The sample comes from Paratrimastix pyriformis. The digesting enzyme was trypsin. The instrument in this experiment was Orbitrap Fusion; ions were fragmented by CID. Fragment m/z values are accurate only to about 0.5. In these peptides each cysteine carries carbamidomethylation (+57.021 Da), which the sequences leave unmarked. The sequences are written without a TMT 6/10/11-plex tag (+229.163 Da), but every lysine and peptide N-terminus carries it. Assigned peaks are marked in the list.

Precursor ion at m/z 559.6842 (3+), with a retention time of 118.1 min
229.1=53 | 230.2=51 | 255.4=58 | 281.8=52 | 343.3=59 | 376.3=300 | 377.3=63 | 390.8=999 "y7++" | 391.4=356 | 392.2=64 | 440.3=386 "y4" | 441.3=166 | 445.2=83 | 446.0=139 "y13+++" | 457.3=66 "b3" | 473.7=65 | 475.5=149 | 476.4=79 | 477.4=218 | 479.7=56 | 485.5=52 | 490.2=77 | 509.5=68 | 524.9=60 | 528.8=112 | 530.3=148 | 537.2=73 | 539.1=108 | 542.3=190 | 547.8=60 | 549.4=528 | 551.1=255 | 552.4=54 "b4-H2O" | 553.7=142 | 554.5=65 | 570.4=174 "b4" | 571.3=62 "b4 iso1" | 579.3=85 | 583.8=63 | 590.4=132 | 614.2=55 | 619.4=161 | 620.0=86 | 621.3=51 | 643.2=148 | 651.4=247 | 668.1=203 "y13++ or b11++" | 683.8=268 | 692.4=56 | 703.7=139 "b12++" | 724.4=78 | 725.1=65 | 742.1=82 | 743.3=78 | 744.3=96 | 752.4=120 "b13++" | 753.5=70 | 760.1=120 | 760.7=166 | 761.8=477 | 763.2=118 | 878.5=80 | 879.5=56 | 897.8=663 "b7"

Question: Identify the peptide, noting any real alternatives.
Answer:
  LGGLIVDALRPAPR: 0.99

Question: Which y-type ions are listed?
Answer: y4, y7 and y13.

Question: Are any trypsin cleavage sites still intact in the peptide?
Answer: Missed cleavages: none.